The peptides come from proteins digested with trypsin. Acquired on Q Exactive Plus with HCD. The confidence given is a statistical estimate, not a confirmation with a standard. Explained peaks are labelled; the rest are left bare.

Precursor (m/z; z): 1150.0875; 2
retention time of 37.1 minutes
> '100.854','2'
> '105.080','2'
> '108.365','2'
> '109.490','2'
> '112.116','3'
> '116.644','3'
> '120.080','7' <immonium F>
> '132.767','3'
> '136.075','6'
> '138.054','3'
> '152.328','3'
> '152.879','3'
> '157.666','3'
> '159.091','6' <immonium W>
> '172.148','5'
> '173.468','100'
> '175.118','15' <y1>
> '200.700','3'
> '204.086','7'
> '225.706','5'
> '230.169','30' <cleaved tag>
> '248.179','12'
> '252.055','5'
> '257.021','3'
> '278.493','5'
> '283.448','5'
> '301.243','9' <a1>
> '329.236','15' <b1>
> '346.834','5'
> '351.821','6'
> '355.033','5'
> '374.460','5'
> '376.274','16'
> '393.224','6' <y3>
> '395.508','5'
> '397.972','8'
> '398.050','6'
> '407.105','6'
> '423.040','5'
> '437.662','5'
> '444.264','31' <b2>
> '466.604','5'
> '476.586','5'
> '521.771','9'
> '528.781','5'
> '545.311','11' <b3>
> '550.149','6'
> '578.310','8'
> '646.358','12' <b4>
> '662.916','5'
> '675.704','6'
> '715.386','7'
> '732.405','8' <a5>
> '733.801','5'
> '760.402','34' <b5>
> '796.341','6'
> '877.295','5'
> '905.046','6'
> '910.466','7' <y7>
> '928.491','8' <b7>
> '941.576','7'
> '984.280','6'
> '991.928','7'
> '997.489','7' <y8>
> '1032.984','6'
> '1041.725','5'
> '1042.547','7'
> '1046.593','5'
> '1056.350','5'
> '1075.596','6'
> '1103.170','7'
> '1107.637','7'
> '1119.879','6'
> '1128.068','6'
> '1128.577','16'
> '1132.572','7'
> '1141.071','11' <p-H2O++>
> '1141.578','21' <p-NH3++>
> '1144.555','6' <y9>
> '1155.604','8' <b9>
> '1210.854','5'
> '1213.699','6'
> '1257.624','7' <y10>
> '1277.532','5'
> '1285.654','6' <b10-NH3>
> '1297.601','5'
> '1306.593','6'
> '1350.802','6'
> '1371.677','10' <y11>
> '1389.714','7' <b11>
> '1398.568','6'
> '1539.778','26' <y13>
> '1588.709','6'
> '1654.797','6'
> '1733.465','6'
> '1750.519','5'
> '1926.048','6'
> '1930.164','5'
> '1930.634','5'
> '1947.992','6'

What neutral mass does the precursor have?
Multiplying (m/z − 1.00728) by 2 gives a neutral mass of 2298.160 Da.

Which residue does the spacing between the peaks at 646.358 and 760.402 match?
The peaks are 114.044 apart, matching asparagine (N) with residue mass 114.043.

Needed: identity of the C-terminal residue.
The residue is arginine (R).

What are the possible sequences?
(+229.16)-VDTTNPANLFSMWTVFAR [99%]